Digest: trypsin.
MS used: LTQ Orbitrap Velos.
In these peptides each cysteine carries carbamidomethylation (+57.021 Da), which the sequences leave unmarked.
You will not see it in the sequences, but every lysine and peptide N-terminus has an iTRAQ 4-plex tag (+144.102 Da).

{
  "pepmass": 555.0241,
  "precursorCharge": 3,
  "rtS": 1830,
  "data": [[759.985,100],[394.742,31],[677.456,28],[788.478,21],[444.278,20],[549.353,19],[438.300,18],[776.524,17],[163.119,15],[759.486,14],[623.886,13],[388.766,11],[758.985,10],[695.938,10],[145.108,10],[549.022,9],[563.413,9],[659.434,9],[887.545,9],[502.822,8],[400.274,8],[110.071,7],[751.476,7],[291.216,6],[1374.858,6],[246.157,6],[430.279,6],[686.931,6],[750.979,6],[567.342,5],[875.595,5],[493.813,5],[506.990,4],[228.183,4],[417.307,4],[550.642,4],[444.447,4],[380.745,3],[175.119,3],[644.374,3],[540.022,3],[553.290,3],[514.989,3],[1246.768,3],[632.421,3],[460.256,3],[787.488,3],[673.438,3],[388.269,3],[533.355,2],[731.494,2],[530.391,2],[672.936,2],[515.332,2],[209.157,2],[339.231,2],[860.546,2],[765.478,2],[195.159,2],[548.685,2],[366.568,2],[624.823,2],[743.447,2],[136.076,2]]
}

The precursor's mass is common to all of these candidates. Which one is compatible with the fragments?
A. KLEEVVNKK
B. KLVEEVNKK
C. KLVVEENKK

The answer is A. b and y ions matched: 22 for A, 16 for B and 12 for C.

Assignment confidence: secure, 99%
Fragment ions: whole tag 145.108, b1 2+ 209.157, y1 291.216, y3 2+ 339.231, y4 2+ 388.766, b4 2+ 394.742, b1 417.307, y5 2+ 438.300, b5 2+ 444.278, b6 2+ 493.813, y6 2+ 502.822, b2 530.391, precursor-H2O 3+ 549.022, precursor-NH3 3+ 549.353, y2 563.413, y7 2+ 567.342, y8 2+ 623.886, b3 659.434, y3 677.456, b8 2+ 686.931, y4 776.524, b4 788.478, y5 875.595, b5 887.545, y8 1246.768